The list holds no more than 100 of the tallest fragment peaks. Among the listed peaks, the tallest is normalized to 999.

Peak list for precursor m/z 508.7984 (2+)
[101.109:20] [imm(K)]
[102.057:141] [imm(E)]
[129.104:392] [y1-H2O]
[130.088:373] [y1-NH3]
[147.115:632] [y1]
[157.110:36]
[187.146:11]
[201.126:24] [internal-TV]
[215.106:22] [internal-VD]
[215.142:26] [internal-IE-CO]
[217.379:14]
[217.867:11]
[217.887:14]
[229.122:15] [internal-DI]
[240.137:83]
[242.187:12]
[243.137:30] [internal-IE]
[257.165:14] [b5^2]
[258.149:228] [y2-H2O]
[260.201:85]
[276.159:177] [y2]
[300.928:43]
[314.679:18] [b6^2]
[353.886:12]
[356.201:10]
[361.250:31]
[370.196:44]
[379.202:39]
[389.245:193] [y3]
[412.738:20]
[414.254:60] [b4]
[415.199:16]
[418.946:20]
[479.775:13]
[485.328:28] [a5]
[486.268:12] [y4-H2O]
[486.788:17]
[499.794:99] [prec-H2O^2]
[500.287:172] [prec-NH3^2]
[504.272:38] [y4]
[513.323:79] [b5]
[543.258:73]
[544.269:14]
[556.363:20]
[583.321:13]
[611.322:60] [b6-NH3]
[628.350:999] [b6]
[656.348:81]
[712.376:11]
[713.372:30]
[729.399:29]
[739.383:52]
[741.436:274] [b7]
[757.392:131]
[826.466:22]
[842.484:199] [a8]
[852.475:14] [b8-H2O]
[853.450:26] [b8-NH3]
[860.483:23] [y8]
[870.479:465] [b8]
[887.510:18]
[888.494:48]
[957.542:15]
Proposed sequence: RGTVVDIEK - very high, 98%
Calculated monoisotopic mass: 1015.5662 Da
Mass error: +15.8 ppm
Bond coverage: 6 of 8
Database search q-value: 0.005
Protein match: Cell division protein FtsA (ftsA, A0A1D2LTL3)
Location: 44-52
Protein's organism: Brochothrix thermosphacta
Precursor neutral mass: 1015.582 Da
Residues the ladder does not order: G2-V4

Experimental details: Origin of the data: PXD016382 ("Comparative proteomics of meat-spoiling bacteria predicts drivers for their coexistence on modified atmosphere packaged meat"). Sample conditions: material: bacterial cells; medium: meat simulation medium; time: exponential growth phase. The peptides come from proteins digested with trypsin. Recorded with HCD fragmentation (instrument: Q Exactive HF-X).